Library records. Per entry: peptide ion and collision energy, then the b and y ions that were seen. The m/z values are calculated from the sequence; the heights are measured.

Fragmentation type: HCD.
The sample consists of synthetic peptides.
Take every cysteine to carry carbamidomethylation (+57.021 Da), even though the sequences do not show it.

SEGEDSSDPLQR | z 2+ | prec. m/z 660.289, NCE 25
175.119 170 y1
217.082 709 b2
274.103 220 b3
303.178 110 y2
403.146 270 b4
416.262 40 y3
459.220 30 y8^2+
513.314 999 y4
518.173 220 b5
523.741 10 y9^2+
552.252 290 y10^2+
605.205 80 b6
616.773 70 y11^2+
628.341 310 y5
692.237 30 b7
715.373 450 y6
802.405 539 y7
807.264 230 b8
917.432 809 y8
1017.401 40 b10
1046.475 120 y9
1103.496 759 y10
1145.459 50 b11

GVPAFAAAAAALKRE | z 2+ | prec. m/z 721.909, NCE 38
148.060 20 y1
157.097 50 b2
254.150 160 b3
304.162 130 y2
325.187 80 b4
379.730 20 y7^2+
450.767 80 y9^2+
472.255 40 b5
486.285 60 y10^2+
543.293 20 b6
545.341 120 y4
559.819 140 y11^2+
570.332 20 b13^2+
595.338 70 y12^2+
614.330 10 b7
616.378 260 y5
643.864 300 y13^2+
687.415 440 y6
758.452 679 y7
829.489 829 y8
900.526 999 y9
971.563 939 y10
1118.632 599 y11
1189.669 290 y12
1286.722 190 y13

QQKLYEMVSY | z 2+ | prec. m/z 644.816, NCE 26
182.081 290 y1
257.124 40 b2
269.113 999 y2
368.182 90 y3
395.708 20 b6^2+
461.229 170 b7^2+
498.303 20 b4
499.222 40 y4
510.763 130 b8^2+
554.279 100 b9^2+
628.265 20 y5
661.367 30 b5
790.409 60 b6
904.412 180 y7
921.450 140 b7
1020.518 210 b8
1032.507 40 y8
1107.550 30 b9

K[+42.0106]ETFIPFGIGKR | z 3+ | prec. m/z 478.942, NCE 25
175.119 30 y1
237.163 30 y4^2+
265.674 70 y5^2+
300.155 200 b2
339.208 20 y6^2+
360.235 140 y3
379.708 80 b6^2+
387.735 999 y7^2+
401.203 90 b3
444.277 80 y8^2+
481.753 20 b8^2+
517.811 50 y9^2+
530.341 430 y5
548.271 250 b4
568.335 519 y10^2+
632.856 110 y11^2+
661.356 360 b5
677.409 260 y6
758.408 30 b6
774.462 639 y7
887.546 30 y8
962.498 40 b8

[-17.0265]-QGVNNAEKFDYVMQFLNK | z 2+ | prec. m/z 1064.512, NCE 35
147.113 230 y1
261.156 979 y2
268.129 90 b3
374.240 430 y3
382.172 210 b4
486.233 20 b9^2+
496.215 659 b5
521.308 420 y4
543.746 90 b10^2+
567.252 999 b6
625.278 90 b11^2+
649.367 160 y5
674.812 60 b12^2+
696.295 220 b7
716.868 40 y11^2+
780.407 300 y6
824.390 20 b8
877.896 20 b15^2+
879.476 80 y7
971.458 150 b9
1042.539 120 y8
1086.485 400 b10
1157.566 130 y9
1249.548 220 b11
1304.634 190 y10
1348.617 160 b12
1432.729 120 y11
1479.657 60 b13
1561.772 80 y12
1607.716 50 b14
1632.809 30 y13

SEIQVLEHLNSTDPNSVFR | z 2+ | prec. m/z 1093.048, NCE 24
719.383 999 y6
1049.563 143 b9
1136.533 285 y10
1386.676 285 y12
1466.712 571 b13